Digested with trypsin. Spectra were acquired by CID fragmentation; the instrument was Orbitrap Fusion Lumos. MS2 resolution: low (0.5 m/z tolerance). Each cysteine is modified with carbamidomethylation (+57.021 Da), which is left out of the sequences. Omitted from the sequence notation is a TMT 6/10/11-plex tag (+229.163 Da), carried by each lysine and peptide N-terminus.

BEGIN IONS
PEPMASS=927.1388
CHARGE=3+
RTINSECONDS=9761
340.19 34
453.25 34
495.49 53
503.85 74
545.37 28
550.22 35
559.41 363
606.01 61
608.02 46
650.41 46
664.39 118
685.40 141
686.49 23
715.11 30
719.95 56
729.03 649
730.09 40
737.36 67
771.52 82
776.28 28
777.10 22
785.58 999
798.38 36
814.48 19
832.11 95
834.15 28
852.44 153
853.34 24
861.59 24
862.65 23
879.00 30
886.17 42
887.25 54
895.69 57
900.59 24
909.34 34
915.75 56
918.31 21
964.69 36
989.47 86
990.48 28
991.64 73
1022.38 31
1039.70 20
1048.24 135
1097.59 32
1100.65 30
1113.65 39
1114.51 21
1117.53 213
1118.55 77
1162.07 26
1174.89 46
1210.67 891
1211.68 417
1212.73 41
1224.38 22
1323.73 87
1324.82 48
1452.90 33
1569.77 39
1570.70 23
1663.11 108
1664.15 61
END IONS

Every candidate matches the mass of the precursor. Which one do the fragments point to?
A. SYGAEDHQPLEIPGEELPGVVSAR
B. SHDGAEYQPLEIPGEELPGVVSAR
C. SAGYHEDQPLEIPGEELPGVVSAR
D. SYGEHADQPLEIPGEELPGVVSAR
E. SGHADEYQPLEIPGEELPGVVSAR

Choice A (SYGAEDHQPLEIPGEELPGVVSAR).

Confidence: 0.99
Explained peaks:
559.41: b8²⁺
606.01: y12²⁺
664.39: b10²⁺
685.40: y7
686.49: y7+i
729.03: b11²⁺
737.36: b5
785.58: b12²⁺
798.38: y8
832.11: y16²⁺
834.15: b13²⁺
852.44: b6
853.34: b6+i
964.69: y18²⁺
989.47: b7
990.48: b7+i
991.64: b16²⁺
1048.24: b17²⁺
1113.65: y11
1114.51: y11+i
1117.53: b8
1118.55: b8+i
1210.67: y12
1211.68: y12+i
1323.73: y13
1324.82: y13+i
1452.90: y14
1569.77: b12
1570.70: b12+i
1663.11: y16
1664.15: y16+i